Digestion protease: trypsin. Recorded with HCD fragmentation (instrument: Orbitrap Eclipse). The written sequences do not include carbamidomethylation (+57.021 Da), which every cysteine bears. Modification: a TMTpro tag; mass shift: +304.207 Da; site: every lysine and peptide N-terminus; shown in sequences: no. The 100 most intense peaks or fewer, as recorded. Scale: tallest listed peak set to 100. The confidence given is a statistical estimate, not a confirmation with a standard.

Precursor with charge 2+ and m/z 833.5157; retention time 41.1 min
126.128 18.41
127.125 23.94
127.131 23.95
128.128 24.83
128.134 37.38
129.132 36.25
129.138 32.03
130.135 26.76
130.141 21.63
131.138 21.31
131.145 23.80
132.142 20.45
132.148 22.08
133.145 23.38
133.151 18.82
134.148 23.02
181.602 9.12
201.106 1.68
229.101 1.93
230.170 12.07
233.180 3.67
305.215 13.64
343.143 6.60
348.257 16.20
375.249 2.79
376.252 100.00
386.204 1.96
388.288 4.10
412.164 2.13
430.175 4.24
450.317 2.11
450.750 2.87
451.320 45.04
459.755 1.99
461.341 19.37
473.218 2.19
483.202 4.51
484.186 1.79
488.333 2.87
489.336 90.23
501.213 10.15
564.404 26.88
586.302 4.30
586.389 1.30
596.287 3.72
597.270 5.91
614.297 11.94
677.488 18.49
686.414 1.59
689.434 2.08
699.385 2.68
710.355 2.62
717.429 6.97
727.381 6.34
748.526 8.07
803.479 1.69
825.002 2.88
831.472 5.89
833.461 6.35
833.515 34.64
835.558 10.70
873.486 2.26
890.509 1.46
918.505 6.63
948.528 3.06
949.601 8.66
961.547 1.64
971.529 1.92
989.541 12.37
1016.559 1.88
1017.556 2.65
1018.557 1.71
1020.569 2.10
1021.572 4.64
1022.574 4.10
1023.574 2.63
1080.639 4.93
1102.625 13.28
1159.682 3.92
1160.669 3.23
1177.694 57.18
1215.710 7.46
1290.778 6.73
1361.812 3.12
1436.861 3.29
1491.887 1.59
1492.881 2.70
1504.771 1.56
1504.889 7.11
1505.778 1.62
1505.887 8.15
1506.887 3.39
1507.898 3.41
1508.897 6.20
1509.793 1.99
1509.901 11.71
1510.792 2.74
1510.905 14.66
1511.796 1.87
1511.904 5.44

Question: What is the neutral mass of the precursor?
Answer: Neutral mass = 2 × (m/z − 1.00728) = 1665.017 Da.

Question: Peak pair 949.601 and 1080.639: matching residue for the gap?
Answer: A residue mass of 131.040, that of methionine (M), matches the observed gap of 131.038.

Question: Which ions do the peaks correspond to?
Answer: y1+ = 451.320 | y2+ = 564.404 | y3+ = 677.488 | y4+ = 748.526 | y5+ = 835.558 | y6+ = 949.601 | y7+ = 1080.639 | y8+ = 1177.694 | y9+ = 1290.778 | b1+ = 376.252 | b2+ = 489.336 | b3+ = 586.389 | b4+ = 717.429 | b5+ = 831.472 | b6+ = 918.505 | b7+ = 989.541 | b8+ = 1102.625 | b9+ = 1215.710 | y8-H2O+ = 1159.682 | y8-NH3+ = 1160.669 | b7-H2O+ = 971.529 | a1+ = 348.257 | a2+ = 461.341 | a4+ = 689.434 | a5+ = 803.479 | a6+ = 890.509 | a7+ = 961.547 | prec-NH3++ = 825.002 | prec++ = 833.515 | int. PM-CO = 201.106 | int. PM = 229.101 | int. PMN = 343.143 | int. NSAL = 386.204 | int. PMNS = 430.175 | int. PMNSA = 501.213 | int. PMNSAL = 614.297 | cleaved tag = 305.215 | tag reporter = 126.128 | tag reporter = 127.125 | tag reporter = 127.131 | tag reporter = 128.128 | tag reporter = 128.134 | tag reporter = 129.132 | tag reporter = 129.138 | tag reporter = 130.135 | tag reporter = 130.141 | tag reporter = 131.138 | tag reporter = 131.145 | tag reporter = 132.142 | tag reporter = 132.148 | tag reporter = 133.145 | tag reporter = 133.151 | tag reporter = 134.148

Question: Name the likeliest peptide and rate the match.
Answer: AIPMNSALIK
ID confidence: 0.99
Also possible: none

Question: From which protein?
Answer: Piezo-type mechanosensitive ion channel component 1 (Piezo1, E2JF22), residues 1069 to 1078; the same sequence is also encoded elsewhere (other genes: 1).

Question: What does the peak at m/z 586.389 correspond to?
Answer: The annotation at m/z 586.389 is b3+, which stands for the first 3 residues (AIP), charge 1+.

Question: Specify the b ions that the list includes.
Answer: b1, b2, b3, b4, b5, b6, b7, b8 and b9.

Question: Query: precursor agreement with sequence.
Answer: The deviation from the calculated m/z of 833.5145 is +1.4 ppm.